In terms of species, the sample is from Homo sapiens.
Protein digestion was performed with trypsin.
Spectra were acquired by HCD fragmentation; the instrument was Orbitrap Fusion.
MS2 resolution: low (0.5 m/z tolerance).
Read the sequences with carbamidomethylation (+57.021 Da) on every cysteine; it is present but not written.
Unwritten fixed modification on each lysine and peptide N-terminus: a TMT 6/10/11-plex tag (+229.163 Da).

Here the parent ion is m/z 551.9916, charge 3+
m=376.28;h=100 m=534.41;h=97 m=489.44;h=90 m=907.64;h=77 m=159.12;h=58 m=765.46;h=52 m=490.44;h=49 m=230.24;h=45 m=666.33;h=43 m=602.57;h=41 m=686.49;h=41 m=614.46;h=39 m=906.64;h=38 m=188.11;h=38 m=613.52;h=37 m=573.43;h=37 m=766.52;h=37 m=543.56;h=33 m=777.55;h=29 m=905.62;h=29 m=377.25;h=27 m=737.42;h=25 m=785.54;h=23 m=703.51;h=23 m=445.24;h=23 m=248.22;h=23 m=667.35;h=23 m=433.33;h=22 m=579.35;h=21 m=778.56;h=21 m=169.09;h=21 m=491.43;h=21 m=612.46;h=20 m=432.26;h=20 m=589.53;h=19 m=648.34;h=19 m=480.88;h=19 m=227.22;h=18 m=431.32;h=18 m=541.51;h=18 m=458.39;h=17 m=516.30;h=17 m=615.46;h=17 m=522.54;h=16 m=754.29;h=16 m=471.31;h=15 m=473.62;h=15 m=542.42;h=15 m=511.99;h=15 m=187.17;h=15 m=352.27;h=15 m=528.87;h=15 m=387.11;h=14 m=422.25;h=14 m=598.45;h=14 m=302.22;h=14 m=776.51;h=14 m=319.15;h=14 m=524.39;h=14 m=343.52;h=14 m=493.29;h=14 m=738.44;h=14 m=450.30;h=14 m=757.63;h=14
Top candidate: SDFSVWTILK (0.99)
PTMs: only the fixed ones
Calculated mass: 1652.9543 Da
Cleavages seen: 8 of 9
Protein: Oxysterol-binding protein-related protein 2 (OSBPL2, Q9H1P3)
Protein positions: 72-81
Precursor neutral mass: 1652.953 Da
Residues the ladder does not order: S1-D2
Assignments: 159.12 [imm(W)], 352.27 [y4^2], 376.28 [y1], 377.25 [y1 iso1], 432.26 [b2], 445.24 [y5^2], 489.44 [y2], 579.35 [b3], 602.57 [y3], 648.34 [b4-18], 666.33 [b4], 667.35 [b4 iso1], 703.51 [y4], 765.46 [b5]